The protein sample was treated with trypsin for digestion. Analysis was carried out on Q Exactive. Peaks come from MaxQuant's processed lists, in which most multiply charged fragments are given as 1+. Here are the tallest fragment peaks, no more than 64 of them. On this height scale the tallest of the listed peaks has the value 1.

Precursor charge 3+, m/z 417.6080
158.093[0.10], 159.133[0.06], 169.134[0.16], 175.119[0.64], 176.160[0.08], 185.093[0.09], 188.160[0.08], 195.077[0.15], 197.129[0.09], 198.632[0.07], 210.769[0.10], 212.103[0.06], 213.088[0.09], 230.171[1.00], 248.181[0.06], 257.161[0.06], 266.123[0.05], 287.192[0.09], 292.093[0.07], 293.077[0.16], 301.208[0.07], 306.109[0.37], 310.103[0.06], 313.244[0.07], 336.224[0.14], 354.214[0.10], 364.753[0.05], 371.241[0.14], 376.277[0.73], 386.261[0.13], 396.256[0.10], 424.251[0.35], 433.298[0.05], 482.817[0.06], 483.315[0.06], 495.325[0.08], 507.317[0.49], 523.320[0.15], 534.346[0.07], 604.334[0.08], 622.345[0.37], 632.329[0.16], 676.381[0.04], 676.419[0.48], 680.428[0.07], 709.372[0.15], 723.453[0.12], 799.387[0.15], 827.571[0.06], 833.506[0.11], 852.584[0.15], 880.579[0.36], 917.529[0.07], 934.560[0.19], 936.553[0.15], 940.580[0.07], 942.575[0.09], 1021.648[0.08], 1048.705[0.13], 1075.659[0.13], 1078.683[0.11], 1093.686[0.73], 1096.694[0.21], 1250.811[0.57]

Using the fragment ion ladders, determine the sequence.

Precursor: m/z 417.6080; charge: 3+; neutral mass: 1249.802 Da.

Starting from water plus a proton (19.018), the y series reads from the C-terminus:
y1 175.119: +156.101 = R
y3 371.241: +196.122 = perhaps P + V (order unknown)
y5 827.571: +456.330 = perhaps K(+229.16) + V (order unknown)
Last y ion to MH+: 423.24 = perhaps G + H, after taking off the terminal +229.16 (order unknown)

The b-ion series, read from the N-terminus, with a start of 1.007 (one proton):
b1 287.192: +286.185 = G with the terminal +229.16
b2 424.251: +137.059 = H
b3 523.320: +99.069 = V
b4 880.579: +357.259 = K(+229.16)
The gap from the last b ion to the whole peptide (MH+, less water) is 352.22, which corresponds to a gap that this step does not resolve

Combined: (+229.16)-GHVK(+229.16)<196.122>R. These steps give only the mass of each gap.

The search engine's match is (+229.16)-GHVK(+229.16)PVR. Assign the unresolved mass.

PV accounts for the 196.122 gap (calc. 196.121).
Its calculated mass is 1249.802 Da, and the precursor gives 1249.802.

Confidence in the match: 95%
Marked peaks:
y1-NH3 158.09
y1 175.12
whole tag 230.17
y2-NH3 257.16
b1 287.19
y3-NH3 354.21
y4++ 364.75
y3 371.24
a2 396.26
b2 424.25
y6++ 482.82
y6++ isotope 483.32
a3 495.33
b3 523.32
y5 827.57
a4 852.58
b4 880.58
precursor 1250.81